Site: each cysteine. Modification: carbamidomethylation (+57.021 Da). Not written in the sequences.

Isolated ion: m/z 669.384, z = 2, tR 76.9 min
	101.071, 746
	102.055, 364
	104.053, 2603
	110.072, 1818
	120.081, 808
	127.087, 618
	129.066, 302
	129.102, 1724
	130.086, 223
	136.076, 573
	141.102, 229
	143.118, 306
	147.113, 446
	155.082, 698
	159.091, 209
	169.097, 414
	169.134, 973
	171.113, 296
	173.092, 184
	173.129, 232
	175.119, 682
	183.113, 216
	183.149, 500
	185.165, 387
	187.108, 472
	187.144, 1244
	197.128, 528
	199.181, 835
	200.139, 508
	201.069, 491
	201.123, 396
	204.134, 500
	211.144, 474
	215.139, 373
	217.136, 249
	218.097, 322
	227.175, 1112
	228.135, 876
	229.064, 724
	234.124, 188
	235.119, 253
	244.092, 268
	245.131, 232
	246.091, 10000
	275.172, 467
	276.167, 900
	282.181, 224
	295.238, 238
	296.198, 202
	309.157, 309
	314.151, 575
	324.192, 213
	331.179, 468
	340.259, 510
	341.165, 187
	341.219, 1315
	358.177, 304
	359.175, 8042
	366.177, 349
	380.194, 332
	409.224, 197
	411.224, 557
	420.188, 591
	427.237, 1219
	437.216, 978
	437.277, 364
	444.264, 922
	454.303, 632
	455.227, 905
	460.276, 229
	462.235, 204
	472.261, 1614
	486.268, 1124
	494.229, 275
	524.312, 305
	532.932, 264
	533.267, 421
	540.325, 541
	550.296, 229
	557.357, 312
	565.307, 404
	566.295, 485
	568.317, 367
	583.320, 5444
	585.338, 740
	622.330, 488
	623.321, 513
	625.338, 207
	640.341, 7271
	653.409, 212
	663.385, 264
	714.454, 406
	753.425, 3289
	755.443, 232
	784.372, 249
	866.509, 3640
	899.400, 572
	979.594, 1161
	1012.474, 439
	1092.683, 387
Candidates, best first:
- MNLILLGPPNAGK - confident
Theoretical neutral mass: 1336.7537 Da | Share of listed intensity explained: 73% | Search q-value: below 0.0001 | Protein: Adenylate kinase (adk, Q1D754) | Residues: 1-13 | Observed mass: 1336.753 Da | Order not fixed by the main ion series: M1-N2, P9-N10
Annotation: {"101.071": "int(AG-CO)", "104.053": "Imm-M", "127.087": "int(GP-CO)", "129.066": "int(AG)", "129.102": "y1-H2O", "130.086": "y1-NH3", "143.118": "int(LG-CO)", "147.113": "y1", "155.082": "int(GP)", "171.113": "int(LG)", "187.108": "y2-NH3", "199.181": "int(LI-CO)", "200.139": "int(NL-CO)", "204.134": "y2", "218.097": "a2", "227.175": "int(LI)", "228.135": "int(NL)", "229.064": "b2-NH3", "246.091": "b2", "275.172": "y3", "309.157": "int(PPN)", "331.179": "a3", "340.259": "int(LIL)", "341.165": "b3-H2O", "341.219": "int(NLI)", "359.175": "b3", "366.177": "int(GPPN)", "380.194": "int(PPNA)", "437.216": "int(PPNAG)", "444.264": "a4", "454.303": "int(NLIL)", "455.227": "b4-NH3", "472.261": "b4", "486.268": "y5", "566.295": "y6-NH3", "568.317": "b5-NH3", "583.320": "y6", "585.338": "b5", "623.321": "y7-NH3", "640.341": "y7", "753.425": "y8", "755.443": "b7", "866.509": "y9", "979.594": "y10", "1092.683": "y11"}

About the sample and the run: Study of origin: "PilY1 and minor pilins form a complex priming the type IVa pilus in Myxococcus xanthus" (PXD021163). Source species: Myxococcus xanthus DK 1622. Recorded for this sample: strain: DK1622 derivative. Proteins were digested with trypsin. For these measurements the instrument was Q Exactive.